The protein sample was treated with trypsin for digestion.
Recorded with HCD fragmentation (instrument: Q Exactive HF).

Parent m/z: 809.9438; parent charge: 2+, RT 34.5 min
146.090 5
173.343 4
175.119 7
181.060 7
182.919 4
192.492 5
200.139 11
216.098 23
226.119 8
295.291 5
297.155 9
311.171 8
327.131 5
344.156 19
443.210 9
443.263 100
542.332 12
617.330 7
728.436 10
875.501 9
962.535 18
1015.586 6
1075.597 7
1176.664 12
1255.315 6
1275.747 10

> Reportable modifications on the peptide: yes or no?
Negative.

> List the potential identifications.
1. SQQVTISFSVVPQAK, 0.99

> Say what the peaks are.
200.139 (y2-H2O), 216.098 (b2), 226.119 (int(PQ)), 297.155 (int(PQA)), 327.131 (b3-NH3), 344.156 (b3), 443.263 (y4), 542.332 (y5), 728.436 (y7), 875.501 (y8), 962.535 (y9), 1176.664 (y11), 1275.747 (y12)

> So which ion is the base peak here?
That peak, m/z 443.263, is y4: the last 4 residues (PQAK), charge 1+.

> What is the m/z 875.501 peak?
m/z 875.501, ion y8, the last 8 residues (FSVVPQAK), charge 1+.

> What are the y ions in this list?
y4, y5, y7, y8, y9, y11 and y12.